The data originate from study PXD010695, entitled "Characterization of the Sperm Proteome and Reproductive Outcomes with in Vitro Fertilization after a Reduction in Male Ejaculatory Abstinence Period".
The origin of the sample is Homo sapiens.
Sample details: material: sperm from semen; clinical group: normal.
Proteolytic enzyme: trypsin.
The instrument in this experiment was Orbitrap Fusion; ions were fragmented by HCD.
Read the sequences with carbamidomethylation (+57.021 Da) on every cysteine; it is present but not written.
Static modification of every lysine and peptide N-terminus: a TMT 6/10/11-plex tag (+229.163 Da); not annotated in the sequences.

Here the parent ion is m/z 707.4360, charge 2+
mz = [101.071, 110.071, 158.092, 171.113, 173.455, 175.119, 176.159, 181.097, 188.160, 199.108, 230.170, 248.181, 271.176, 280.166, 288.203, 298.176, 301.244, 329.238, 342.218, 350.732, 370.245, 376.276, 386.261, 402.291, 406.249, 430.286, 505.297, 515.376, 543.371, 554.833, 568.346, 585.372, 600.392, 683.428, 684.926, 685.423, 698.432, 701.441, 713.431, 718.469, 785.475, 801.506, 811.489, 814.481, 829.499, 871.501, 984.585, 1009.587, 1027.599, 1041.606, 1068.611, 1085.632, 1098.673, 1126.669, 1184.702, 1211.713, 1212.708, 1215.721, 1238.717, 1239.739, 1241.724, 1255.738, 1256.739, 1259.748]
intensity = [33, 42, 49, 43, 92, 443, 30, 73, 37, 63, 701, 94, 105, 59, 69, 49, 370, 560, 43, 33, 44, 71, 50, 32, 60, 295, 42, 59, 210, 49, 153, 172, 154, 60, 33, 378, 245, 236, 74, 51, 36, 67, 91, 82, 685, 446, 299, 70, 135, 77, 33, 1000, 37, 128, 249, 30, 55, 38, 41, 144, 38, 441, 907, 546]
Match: VTLGTQPTVLR, secure
Mass error: +1.4 ppm
Intensity explained: 67%
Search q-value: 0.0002
Precursor neutral mass: 1412.857 Da
Order taken from the database: P7-T8
Identified fragments: Q immonium at 101.071 | y1-NH3+ at 158.092 | internal LG at 171.113 | y1+ at 175.119 | internal PT-H2O at 181.097 | internal PT at 199.108 | cleaved tag at 230.170 | y2-NH3+ at 271.176 | internal PTV-H2O at 280.166 | y2+ at 288.203 | internal PTV at 298.176 | a1+ at 301.244 | b1+ at 329.238 | y3-NH3+ at 370.245 | a2+ at 402.291 | b2+ at 430.286 | a3+ at 515.376 | b3+ at 543.371 | y5-NH3+ at 568.346 | y5+ at 585.372 | b4+ at 600.392 | b5-H2O+ at 683.428 | parent-H2O++ at 698.432 | b5+ at 701.441 | y6+ at 713.431 | a6+ at 801.506 | b6-H2O+ at 811.489 | y7+ at 814.481 | b6+ at 829.499 | y8+ at 871.501 | y9+ at 984.585 | b8-H2O+ at 1009.587 | b8+ at 1027.599 | y10-NH3+ at 1068.611 | y10+ at 1085.632 | a9+ at 1098.673 | b9+ at 1126.669